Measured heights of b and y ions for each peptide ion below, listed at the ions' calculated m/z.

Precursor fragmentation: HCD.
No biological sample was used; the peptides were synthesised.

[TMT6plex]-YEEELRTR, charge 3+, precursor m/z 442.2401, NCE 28
175.12 5 y1
273.18 100 y4^2+
276.17 5 y2
337.70 20 y5^2+
393.23 7 b1
402.22 16 y6^2+
466.74 1 y7^2+
522.28 17 b2
525.28 2 b6^2+
575.80 3 b7^2+
651.32 15 b3
780.36 23 b4

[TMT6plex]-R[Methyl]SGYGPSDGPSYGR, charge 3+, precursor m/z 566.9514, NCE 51
175.12 100 y1
200.65 31 b1^2+
232.14 31 y2
244.16 9 b2^2+
272.67 22 b3^2+
290.15 62 y5^2+
354.21 7 b4^2+
382.72 31 b5^2+
395.20 32 y3
400.29 16 b1
431.24 12 b6^2+
474.76 10 b7^2+
482.24 61 y4
487.32 8 b2
532.27 54 b8^2+
544.34 17 b3
560.78 20 b9^2+
579.29 27 y5
609.31 5 b10^2+
636.31 87 y6
707.40 15 b4
751.34 8 y7
764.43 20 b5
838.37 11 y8
935.42 3 y9
948.51 2 b7
1063.54 10 b8
1120.56 5 b9

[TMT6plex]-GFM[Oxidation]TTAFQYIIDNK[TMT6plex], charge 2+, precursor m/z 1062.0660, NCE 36
287.19 15 b1
376.28 32 y1
434.26 23 b2
490.32 100 y2
581.30 7 b3
605.35 31 y3
682.34 5 b4
718.43 27 y4
783.39 7 b5
831.51 16 y5
854.43 9 b6
994.58 17 y6
1001.50 4 b7
1122.64 8 y7
1129.55 5 b8
1269.70 8 y8
1292.62 3 b9
1340.74 5 y9
1441.79 4 y10

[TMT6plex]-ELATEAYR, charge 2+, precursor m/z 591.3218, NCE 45
175.12 100 y1
338.18 13 y2
359.21 75 b1
409.22 49 y3
472.30 34 b2
543.33 60 b3
644.38 49 b4
710.35 16 y6
773.42 59 b5
823.43 33 y7
844.46 22 b6